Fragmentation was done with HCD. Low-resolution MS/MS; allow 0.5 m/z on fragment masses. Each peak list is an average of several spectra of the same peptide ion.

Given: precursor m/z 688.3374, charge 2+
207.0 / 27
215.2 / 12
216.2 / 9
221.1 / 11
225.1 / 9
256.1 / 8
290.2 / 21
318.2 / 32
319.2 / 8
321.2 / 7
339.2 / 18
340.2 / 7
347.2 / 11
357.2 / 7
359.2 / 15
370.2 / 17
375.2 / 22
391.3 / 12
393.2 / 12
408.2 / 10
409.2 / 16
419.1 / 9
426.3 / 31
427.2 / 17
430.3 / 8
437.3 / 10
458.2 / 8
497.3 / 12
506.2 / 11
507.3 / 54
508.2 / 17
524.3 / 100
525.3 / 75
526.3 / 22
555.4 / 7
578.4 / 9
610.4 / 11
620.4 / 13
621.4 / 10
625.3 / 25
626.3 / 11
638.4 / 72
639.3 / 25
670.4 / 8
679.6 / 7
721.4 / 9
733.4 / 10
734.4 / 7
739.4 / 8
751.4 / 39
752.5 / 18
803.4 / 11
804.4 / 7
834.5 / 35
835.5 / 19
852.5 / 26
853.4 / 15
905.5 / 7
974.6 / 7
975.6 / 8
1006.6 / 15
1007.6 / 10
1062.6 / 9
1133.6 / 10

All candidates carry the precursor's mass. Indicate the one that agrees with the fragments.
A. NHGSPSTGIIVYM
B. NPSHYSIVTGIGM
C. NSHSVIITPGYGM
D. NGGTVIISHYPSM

C, sequence NSHSVIITPGYGM. Tally of matched b and y ions: 4 for A, 1 for B, 13 for C and 3 for D.

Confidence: 99%
Ions assigned: 207.0 = y2 | 321.2 = b3-H2O | 339.2 = b3 | 370.2 = y3 | 408.2 = b4-H2O | 409.2 = y4-H2O or b4-NH3 | 426.3 = b4 | 427.2 = y4 | 497.3 = a5 | 506.2 = y5-H2O | 507.3 = b5-H2O | 524.3 = y5 | 610.4 = a6 | 620.4 = b6-H2O | 625.3 = y6 | 626.3 = y6 isotope | 638.4 = b6 | 639.3 = b6 isotope | 679.6 = p-H2O 2+ | 733.4 = b7-H2O | 751.4 = b7 | 752.5 = b7 isotope | 834.5 = b8-H2O | 852.5 = b8 | 853.4 = b8 isotope | 1006.6 = b10 | 1007.6 = b10 isotope